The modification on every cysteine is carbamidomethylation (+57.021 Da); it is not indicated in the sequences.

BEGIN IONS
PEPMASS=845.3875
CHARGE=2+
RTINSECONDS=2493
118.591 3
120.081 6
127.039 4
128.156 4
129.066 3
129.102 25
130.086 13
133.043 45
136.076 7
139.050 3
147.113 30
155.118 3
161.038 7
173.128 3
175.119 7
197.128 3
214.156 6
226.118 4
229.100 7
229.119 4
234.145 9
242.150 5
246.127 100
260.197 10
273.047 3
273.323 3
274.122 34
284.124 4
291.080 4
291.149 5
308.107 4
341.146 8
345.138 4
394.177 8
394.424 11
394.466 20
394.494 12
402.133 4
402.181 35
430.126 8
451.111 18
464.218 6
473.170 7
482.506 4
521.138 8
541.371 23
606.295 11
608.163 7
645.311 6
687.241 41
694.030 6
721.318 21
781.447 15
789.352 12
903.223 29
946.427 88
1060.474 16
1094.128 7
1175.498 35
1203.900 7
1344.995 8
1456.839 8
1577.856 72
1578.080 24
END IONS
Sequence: CIQLDNPQDCADIK [fairly high, 90%]
Modifications: only the fixed ones; Chemical formula: C68H112N20O26S2; Explained intensity: 55%; Organism: Schistosoma mansoni; Observed mass: 1688.760 Da; Order not fixed by the main ion series: C1-I2, P7-Q8, C10-D12
Marked peaks:
a2 246.127
y8 946.427
a1 133.043
int(PQDCAD) 687.241
y10 1175.498
b3 402.181
b2 274.122
y1 147.113
y1-H2O 129.102
y6 721.318
y9 1060.474
y1-NH3 130.086
y5 606.295
y2 260.197
int(PQD) 341.146
int(IQ-CO) 214.156
int(IQ) 242.150
int(PQ) 226.118
int(LD) 229.119

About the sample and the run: Organism(s): Schistosoma mansoni. The sample: material: esophageal fragment; time: adult, 45 days after mouse infection. Enzyme: trypsin.